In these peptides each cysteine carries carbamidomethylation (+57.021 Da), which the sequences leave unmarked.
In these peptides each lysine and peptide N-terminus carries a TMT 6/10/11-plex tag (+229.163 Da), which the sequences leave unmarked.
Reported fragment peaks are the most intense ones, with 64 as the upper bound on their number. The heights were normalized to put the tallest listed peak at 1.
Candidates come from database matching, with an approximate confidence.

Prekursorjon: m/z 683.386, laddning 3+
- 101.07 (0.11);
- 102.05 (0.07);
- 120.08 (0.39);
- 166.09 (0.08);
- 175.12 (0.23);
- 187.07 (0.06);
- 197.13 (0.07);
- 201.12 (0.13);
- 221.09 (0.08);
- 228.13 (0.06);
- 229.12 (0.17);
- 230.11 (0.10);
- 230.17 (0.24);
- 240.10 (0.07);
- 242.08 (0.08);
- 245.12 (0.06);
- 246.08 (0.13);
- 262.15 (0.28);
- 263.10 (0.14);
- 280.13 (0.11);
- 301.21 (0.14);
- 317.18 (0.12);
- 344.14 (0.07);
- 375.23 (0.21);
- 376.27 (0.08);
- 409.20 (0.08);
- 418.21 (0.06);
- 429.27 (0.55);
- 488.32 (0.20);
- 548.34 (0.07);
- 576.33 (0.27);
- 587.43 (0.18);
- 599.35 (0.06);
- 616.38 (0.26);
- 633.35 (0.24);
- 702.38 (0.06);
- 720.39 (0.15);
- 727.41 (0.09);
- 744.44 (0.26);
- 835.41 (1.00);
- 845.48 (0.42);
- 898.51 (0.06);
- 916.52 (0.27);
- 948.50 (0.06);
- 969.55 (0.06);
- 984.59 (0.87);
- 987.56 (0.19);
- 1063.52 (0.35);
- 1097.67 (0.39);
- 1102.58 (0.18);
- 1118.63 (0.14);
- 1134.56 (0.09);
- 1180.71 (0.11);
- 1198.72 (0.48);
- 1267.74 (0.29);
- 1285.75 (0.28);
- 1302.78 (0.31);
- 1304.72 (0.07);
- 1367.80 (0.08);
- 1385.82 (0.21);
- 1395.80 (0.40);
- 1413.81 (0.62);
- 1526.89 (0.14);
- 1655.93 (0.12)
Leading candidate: KPANDITSQLEINF, firm
Formula: C86[13C]8H152N20[15N]2O28
Monoisotopic mass: 2047.1356 Da
Explained intensity: 40%
Annotated peaks:
Imm-Q 101.07
Imm-E 102.05
Imm-F 120.08
y1 166.09
tag ion 230.17
y2-NH3 263.10
y2 280.13
b1 587.43
b5 984.59
b6 1097.67
b7-H2O 1180.71
b7 1198.72
b8-H2O 1267.74
b8 1285.75
a9 1385.82
b9-H2O 1395.80
b9 1413.81
b10 1526.89
b11 1655.93

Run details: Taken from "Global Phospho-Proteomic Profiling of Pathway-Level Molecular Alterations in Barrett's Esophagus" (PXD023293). The sample originates from Homo sapiens. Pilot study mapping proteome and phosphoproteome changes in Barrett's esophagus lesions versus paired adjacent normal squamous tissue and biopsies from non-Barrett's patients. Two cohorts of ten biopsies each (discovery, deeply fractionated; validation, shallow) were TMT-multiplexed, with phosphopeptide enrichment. Sample conditions: material: esophageal biopsy; multiplexed: Barrett's esophagus, paired adjacent normal and non-Barrett's control biopsies. The digesting enzyme was trypsin. The peptides were measured on Q Exactive HF-X. Fragments with a clear isotope pattern were recalculated as singly charged ions.